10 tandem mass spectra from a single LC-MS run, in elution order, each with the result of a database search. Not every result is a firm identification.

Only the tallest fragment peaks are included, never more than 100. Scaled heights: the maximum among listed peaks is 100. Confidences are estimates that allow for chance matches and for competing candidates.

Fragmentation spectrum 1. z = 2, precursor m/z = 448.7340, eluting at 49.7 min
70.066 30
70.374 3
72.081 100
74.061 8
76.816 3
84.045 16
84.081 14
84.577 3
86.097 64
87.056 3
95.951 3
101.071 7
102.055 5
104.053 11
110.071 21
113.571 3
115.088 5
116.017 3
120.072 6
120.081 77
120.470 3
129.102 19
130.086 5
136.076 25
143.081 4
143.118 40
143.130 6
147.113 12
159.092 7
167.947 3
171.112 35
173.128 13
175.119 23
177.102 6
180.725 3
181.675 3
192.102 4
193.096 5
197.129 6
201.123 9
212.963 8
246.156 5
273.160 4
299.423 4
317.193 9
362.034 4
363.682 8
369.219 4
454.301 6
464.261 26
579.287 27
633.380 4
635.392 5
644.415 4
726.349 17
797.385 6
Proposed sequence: VAFN[Deamidated]FAAR
Probability correct: 0.99
Precursor mass error: -2.0 ppm; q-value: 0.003; Measured neutral mass: 895.453 Da
Peak labels: y1+ (175.12), y2+ (246.16), y3+ (317.19), y4+ (464.26), y5+ (579.29), y6+ (726.35), y6++ (363.68), b2+ (171.11), a2+ (143.12), int AA-CO (115.09), int AA (143.08), imm. V (72.08), imm. F (120.08)

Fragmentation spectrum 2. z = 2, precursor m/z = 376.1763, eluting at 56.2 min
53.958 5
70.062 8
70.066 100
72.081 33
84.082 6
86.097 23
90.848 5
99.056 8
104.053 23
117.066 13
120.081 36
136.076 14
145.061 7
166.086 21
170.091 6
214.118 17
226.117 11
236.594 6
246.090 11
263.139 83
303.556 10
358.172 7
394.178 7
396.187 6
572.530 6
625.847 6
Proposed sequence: GSVNMPF
Probability correct: 0.95
Precursor mass error: +1.3 ppm; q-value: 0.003; Measured neutral mass: 750.338 Da; Termini: one end was not made by the enzyme
Peak labels: y1+ (166.09), y2+ (263.14), y3+ (394.18), b2+ (145.06), b4+ (358.17), b3-H2O+ (226.12), a2+ (117.07), int VN (214.12), int NM (246.09), imm. P (70.07), imm. V (72.08), imm. M (104.05), imm. F (120.08)

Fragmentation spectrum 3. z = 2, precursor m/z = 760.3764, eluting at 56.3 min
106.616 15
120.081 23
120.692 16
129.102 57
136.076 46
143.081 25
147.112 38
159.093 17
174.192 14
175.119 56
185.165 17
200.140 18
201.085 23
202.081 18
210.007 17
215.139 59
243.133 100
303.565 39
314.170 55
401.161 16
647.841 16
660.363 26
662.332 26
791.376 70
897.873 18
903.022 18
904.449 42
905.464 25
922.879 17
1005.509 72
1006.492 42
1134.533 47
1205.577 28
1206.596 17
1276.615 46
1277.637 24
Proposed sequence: LEAAETLEEC[Propionamide]ALR with an M+1 precursor
Probability correct: 0.99
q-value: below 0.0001; Measured neutral mass: 1518.738 Da (M+1 peak)
Peak labels: y1+ (175.12), y5+ (662.33), y6+ (791.38), y7+ (904.45), y8+ (1005.51), y9+ (1134.53), y10+ (1205.58), y11+ (1276.62), b2+ (243.13), b3+ (314.17), a2+ (215.14), int AA (143.08), int EA (201.09)

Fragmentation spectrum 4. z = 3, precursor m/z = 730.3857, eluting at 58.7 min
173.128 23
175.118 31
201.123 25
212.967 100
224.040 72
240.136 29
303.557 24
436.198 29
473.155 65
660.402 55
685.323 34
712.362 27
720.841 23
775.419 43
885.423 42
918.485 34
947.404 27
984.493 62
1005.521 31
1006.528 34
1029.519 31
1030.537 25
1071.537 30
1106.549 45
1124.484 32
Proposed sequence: KQPESDSLVVTSE[Methyl]DGITTIR
Probability correct: 0.40
Measured neutral mass: 2188.135 Da
Peak labels: y1+ (175.12), y6+ (660.40), y7+ (775.42), y8+ (918.49), y9+ (1005.52), y10+ (1106.55), b6+ (685.32), b8+ (885.42), b9+ (984.49), b2-NH3+ (240.14), int SL-CO (173.13), int SL (201.12), y9+ iso1 (1006.53)

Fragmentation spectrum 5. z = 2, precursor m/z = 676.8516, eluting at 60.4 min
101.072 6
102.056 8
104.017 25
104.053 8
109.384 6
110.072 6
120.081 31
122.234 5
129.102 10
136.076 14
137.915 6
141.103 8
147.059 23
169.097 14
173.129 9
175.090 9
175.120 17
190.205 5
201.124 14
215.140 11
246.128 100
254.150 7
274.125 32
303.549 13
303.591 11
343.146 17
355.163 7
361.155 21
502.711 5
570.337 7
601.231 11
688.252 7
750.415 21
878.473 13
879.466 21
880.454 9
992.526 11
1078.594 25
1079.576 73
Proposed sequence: C[Propionamide]VSIQYLEAVR with an M+1 precursor
Probability correct: 0.65
Competing matches: C[Propionamide]VSIQ[Deamidated]YLEAVR (prob. 0.25)
Measured neutral mass: 1351.689 Da (M+1 peak)
Peak labels for the leading candidate: y1+ (175.12), y6+ (750.42), y7+ (878.47), y9+ (1078.59), b2+ (274.13), b3+ (361.16), b3-H2O+ (343.15), a1+ (147.06), a2+ (246.13), int SI-CO (173.13), int SI (201.12), imm. Q (101.07), imm. E (102.06), imm. Y (136.08)

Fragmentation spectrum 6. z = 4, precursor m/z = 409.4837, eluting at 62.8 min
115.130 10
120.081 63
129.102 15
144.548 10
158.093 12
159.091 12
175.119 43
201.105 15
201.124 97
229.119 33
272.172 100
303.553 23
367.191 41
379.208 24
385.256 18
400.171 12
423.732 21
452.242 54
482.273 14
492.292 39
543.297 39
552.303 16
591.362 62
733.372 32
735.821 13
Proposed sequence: RLPN[Deamidated]NHIGISFIPR
Probability correct: 0.80
Competing matches: RLPNN[Deamidated]HIGISFIPR (prob. 0.05)
Measured neutral mass: 1633.906 Da
Peak labels for the leading candidate: y1+ (175.12), y2+ (272.17), y3+ (385.26), b4+ (482.27), b6+ (733.37), b6++ (367.19), b7++ (423.73), b8++ (452.24), b10++ (552.30), y1-NH3+ (158.09), b10-H2O++ (543.30), int IS (201.12), imm. F (120.08)

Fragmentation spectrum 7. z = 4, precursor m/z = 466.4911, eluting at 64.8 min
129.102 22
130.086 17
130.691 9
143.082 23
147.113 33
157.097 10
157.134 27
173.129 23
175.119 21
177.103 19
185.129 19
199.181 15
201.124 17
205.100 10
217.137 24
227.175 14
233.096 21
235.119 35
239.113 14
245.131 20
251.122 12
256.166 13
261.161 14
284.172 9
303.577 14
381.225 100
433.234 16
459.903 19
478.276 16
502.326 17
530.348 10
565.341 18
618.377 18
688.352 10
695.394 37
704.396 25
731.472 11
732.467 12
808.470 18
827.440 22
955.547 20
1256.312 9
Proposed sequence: AALAGGTTM[Oxidation]IMDFAIPHK with an M+2 precursor
Probability correct: 0.45
Competing matches: AALAGGTTMIM[Oxidation]DFAIPHK with an M+2 precursor (prob. 0.45)
Measured neutral mass: 1861.935 Da (M+2 peak)
Peak labels for the leading candidate: y1+ (147.11), y2+ (284.17), y3+ (381.23), y5+ (565.34), y7+ (827.44), b2+ (143.08), b3+ (256.17), y1-H2O+ (129.10), y1-NH3+ (130.09), y6-NH3+ (695.39)

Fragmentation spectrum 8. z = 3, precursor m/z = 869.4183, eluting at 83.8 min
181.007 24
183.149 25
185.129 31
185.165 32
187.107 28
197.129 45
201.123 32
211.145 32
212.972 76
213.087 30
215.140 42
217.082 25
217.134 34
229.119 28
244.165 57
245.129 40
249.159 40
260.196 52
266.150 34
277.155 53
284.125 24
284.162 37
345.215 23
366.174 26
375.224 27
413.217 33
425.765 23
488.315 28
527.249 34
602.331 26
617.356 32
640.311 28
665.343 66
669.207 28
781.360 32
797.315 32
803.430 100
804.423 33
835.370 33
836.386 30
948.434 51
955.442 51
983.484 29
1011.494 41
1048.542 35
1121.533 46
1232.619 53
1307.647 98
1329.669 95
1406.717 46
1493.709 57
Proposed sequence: YLAEWMVYGYPSENVWELDLK with an M+1 precursor
Probability correct: 0.90
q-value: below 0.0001; Measured neutral mass: 2605.233 Da (M+1 peak)
Peak labels: y2+ (260.20), y3+ (375.22), y4+ (488.32), y5+ (617.36), y6+ (803.43), y10+ (1232.62), y11+ (1329.67), y11++ (665.34), b2+ (277.16), a2+ (249.16), int PSENV (527.25)

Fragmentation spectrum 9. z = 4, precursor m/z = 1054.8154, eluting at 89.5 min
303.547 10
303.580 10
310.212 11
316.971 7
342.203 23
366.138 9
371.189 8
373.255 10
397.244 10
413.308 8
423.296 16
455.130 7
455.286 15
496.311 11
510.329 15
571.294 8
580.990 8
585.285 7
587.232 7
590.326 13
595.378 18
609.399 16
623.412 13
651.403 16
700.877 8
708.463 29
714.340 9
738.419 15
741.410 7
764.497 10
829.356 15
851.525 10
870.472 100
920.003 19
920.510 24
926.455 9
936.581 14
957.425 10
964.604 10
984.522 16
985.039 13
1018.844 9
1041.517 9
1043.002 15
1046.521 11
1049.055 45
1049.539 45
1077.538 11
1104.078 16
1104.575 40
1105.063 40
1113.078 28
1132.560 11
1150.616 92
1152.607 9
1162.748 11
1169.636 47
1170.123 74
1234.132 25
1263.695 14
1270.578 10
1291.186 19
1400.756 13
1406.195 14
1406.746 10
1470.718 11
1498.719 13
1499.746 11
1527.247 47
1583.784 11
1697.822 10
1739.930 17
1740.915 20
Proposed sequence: VVSPVLILDLIGGEDDLELQEEVPLEHLPESVLHDVVR with an M+1 precursor
Probability correct: 0.99
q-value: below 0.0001; Measured neutral mass: 4215.232 Da (M+1 peak)
Peak labels: y3+ (373.26), y6+ (738.42), y10+ (1150.62), y11+ (1263.70), y12+ (1400.76), y12++ (700.88), y15+ (1739.93), y15++ (870.47), y16++ (920.00), y17++ (984.52), y18++ (1049.06), y19++ (1113.08), y20++ (1169.64), y21++ (1234.13), y26++ (1498.72), y27++ (1527.25), y28++ (1583.78), y30++ (1697.82), b6+ (595.38), b7+ (708.46), b9+ (936.58), b11+ (1162.75), y19-H2O++ (1104.08), y19-NH3++ (1104.58), int PVL (310.21), int ILD (342.20), int ELQ (371.19), int SPVL (397.24), int PVLI (423.30), int LILD (455.29), int PLEHL (590.33), int PVLILD (651.40), y16++ iso1 (920.51)

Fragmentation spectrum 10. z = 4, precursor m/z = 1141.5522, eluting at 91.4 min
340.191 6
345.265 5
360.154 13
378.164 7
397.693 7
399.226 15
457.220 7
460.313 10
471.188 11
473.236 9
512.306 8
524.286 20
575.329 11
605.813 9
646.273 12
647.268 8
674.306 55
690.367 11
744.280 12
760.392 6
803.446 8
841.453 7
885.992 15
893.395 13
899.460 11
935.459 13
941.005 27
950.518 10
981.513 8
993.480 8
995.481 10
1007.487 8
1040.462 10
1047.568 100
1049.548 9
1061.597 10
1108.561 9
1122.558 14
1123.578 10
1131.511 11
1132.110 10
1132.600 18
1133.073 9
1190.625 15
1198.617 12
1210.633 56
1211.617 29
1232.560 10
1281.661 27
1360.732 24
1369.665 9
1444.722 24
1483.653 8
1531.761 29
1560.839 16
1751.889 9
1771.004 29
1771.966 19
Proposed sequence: EFTEDSAIFEDGTVFKAIDYVIFATGYSYAYPFLDDSIIK with an M+2 precursor
Probability correct: 0.90
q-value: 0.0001; Measured neutral mass: 4562.180 Da (M+2 peak)
Peak labels: y4+ (460.31), y5+ (575.33), y6+ (690.37), y7+ (803.45), y8+ (950.52), y9+ (1047.57), y9++ (524.29), y10+ (1210.63), y10++ (605.81), y11+ (1281.66), y12+ (1444.72), y13+ (1531.76), b3+ (378.16), b8+ (893.40), b9+ (1040.46), y20-H2O++ (1133.07), b3-H2O+ (360.15), b20-NH3++ (1131.51), int GYSY (471.19), int PFLD (473.24)

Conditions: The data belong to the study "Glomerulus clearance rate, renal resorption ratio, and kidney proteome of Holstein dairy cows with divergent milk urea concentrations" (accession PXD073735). Species: Bos taurus. The sample: strain: German Holstein; material: kidney cortex and medulla; medium: total mixed ration, 15% crude protein. The protease used was trypsin. MS used: Q Exactive HF.